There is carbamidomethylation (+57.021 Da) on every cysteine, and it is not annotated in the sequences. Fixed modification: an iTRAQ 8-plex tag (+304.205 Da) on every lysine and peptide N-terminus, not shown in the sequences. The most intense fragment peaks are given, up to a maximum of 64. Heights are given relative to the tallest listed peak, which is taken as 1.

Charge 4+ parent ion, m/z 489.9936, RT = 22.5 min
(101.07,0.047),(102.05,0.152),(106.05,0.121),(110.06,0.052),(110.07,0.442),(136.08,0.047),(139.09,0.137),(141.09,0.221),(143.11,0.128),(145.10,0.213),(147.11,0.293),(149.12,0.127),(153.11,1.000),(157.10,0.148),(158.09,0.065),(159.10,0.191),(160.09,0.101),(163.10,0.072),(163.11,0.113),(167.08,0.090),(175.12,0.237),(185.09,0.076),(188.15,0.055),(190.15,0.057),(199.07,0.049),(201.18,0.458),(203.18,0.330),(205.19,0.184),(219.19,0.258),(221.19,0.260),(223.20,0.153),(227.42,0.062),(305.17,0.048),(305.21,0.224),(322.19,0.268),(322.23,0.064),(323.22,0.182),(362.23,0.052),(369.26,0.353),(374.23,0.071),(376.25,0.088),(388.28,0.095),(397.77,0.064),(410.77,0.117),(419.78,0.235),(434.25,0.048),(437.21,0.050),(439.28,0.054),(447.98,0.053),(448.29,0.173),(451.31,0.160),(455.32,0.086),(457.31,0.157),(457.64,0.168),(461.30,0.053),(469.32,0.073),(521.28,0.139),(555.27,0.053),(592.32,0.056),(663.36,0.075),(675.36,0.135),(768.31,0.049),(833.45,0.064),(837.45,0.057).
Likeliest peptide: KTGM[Oxidation]M[Oxidation]DTDDFR - near certain
Elemental formula: C67[13C]14H133N21[15N]2O28S2; Calculated monoisotopic mass: 1955.9542 Da; Error: -4.6 ppm; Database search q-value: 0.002; Precursor neutral mass: 1955.945 Da; Order not shown by the fragments: D6-D8
What each peak is:
(101.07,0.047) ?,(102.05,0.152) ?,(106.05,0.121) ?,(110.06,0.052) ?,(110.07,0.442) ?,(136.08,0.047) ?,(139.09,0.137) ?,(141.09,0.221) ?,(143.11,0.128) ?,(145.10,0.213) ?,(147.11,0.293) ?,(149.12,0.127) ?,(153.11,1.000) ?,(157.10,0.148) ?,(158.09,0.065) y1-NH3,(159.10,0.191) ?,(160.09,0.101) ?,(163.10,0.072) ?,(163.11,0.113) ?,(167.08,0.090) ?,(175.12,0.237) y1,(185.09,0.076) ?,(188.15,0.055) ?,(190.15,0.057) ?,(199.07,0.049) ?,(201.18,0.458) ?,(203.18,0.330) ?,(205.19,0.184) ?,(219.19,0.258) ?,(221.19,0.260) ?,(223.20,0.153) ?,(227.42,0.062) ?,(305.17,0.048) ?,(305.21,0.224) intact tag,(322.19,0.268) y2,(322.23,0.064) ?,(323.22,0.182) ?,(362.23,0.052) ?,(369.26,0.353) b1++,(374.23,0.071) ?,(376.25,0.088) ?,(388.28,0.095) ?,(397.77,0.064) ?,(410.77,0.117) b2-H2O++,(419.78,0.235) b2++,(434.25,0.048) ?,(437.21,0.050) y3,(439.28,0.054) b3-H2O++,(447.98,0.053) ?,(448.29,0.173) b3++,(451.31,0.160) ?,(455.32,0.086) ?,(457.31,0.157) ?,(457.64,0.168) ?,(461.30,0.053) ?,(469.32,0.073) ?,(521.28,0.139) ?,(555.27,0.053) ?,(592.32,0.056) ?,(663.36,0.075) ?,(675.36,0.135) ?,(768.31,0.049) y6,(833.45,0.064) ?,(837.45,0.057) ?.

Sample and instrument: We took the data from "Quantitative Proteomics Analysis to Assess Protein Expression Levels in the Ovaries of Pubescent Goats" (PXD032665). Biological source: Capra hircus. Sample conditions: strain: Anhui white goat; material: ovary; itraq mix: prepubertal and pubertal ovaries. The proteins were cleaved with trypsin. The spectra were recorded on Q Exactive HF.